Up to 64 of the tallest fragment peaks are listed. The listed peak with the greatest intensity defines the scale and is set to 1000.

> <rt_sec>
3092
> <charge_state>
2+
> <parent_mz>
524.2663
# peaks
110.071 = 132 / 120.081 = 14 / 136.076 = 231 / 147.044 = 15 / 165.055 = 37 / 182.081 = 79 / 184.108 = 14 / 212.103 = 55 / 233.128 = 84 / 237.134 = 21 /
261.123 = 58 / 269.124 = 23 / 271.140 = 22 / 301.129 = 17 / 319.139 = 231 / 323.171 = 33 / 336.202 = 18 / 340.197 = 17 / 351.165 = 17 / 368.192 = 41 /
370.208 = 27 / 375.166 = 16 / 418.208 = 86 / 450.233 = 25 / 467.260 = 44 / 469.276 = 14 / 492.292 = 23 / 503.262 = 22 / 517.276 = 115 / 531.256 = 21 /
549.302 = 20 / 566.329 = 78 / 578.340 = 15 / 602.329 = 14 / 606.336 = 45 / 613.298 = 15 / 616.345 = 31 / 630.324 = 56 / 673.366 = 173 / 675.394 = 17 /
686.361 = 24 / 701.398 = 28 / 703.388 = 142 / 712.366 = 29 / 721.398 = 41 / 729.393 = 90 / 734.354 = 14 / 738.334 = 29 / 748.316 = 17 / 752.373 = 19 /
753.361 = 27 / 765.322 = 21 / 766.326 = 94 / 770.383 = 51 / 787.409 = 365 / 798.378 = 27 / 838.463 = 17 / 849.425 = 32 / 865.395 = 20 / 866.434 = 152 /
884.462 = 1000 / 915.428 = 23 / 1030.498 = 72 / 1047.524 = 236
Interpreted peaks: 110.07 imm(H), 136.08 imm(Y), 182.08 y1, 184.11 int PN-CO, 212.10 int PN, 233.13 a2, 237.13 int VH, 261.12 b2, 269.12 int PNG, 271.14 int NGV, 301.13 y2-H2O, 319.14 y2, 336.20 int VVH, 368.19 int PNGV, 370.21 int NGVV, 375.17 b3, 418.21 y3, 467.26 int PNGVV, 503.26 a5, 517.28 y4, 531.26 b5, 566.33 int PNGVVV, 602.33 a6, 613.30 b6-NH3, 616.35 y5, 630.32 b6, 673.37 y6, 701.40 a7, 712.37 b7-NH3, 729.39 b7, 770.38 y7-NH3, 787.41 y7, 849.43 b8-NH3, 884.46 y8, 1047.52 prec
ID: YPNGVVVHY
Chance of being right: 99%
PTMs: none
Mass error: -0.5 ppm
Share of listed intensity explained: 78%
Residues whose order the peaks leave open: none

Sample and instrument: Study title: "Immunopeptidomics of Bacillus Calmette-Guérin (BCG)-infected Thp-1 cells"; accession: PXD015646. Experimental condition: organism: Homo sapiens infected with Mycobacterium bovis BCG; strain: THP-1; material: macrophage-like cells (PMA-differentiated); treatment: infection with BCG-GFP; extract: HLA class I-bound peptides (W6/32 immunoprecipitation); fraction: pooled odd HPLC fractions. These peptides were analyzed without prior protease digestion. Instrument for these spectra: Orbitrap Fusion Lumos.